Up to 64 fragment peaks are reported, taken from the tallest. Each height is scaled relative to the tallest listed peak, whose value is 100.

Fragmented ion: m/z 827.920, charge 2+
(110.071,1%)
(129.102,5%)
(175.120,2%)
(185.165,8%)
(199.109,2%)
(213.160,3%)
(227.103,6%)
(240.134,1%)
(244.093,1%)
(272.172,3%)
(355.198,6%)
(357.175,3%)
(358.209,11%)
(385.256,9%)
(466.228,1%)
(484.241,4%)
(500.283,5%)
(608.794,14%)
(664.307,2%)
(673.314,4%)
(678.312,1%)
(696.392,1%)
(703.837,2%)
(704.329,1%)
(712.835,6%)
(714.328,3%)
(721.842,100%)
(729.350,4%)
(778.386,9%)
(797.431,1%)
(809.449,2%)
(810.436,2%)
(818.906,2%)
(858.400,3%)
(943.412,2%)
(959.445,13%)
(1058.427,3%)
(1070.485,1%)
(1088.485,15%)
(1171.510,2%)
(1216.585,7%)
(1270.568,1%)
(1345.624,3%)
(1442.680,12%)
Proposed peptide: VLPEKETENDDLPR
How sure: firm, 99%
Runners-up: -
PTMs: none | Chemical formula: C70H115N19O27 | Bonds covered: 12 of 13 | From protein: GTPase Der (der, F0RBS3) | Observed mass: 1653.825 Da | Residues whose order the peaks leave open: N9-D10
Labelled peaks:
721.842	y12(2+)
1088.485	y9
608.794	y10(2+)
959.445	y8
1442.680	y12
385.256	y3
778.386	y13(2+)
185.165	a2
1216.585	y10
227.103	PE internal
355.198	PEK internal
712.835	y12-H2O(2+)
500.283	y4
484.241	PEKE internal
673.314	y11(2+)
729.350	y6
272.172	y2
213.160	b2
1345.624	y11
858.400	y7
714.328	PEKETE internal
199.109	PE-CO internal
818.906	precursor-H2O(2+)
664.307	y11-H2O(2+)
175.120	y1
1070.485	y9-H2O
696.392	b6
1270.568	b11
244.093	EN internal
797.431	b7

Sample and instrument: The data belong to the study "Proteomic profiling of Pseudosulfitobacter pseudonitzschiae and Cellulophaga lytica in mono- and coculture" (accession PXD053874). The study's record names Cellulophaga lytica and Pseudosulfitobacter pseudonitzschiae. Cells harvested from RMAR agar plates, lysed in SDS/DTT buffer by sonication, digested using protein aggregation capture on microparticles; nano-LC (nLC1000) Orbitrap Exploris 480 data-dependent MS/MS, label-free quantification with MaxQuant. Recorded for this sample: material: cells from agar colonies; medium: RMAR agar (1.2% agar). The digest was prepared with trypsin. Acquisition: HCD on Orbitrap Exploris 480.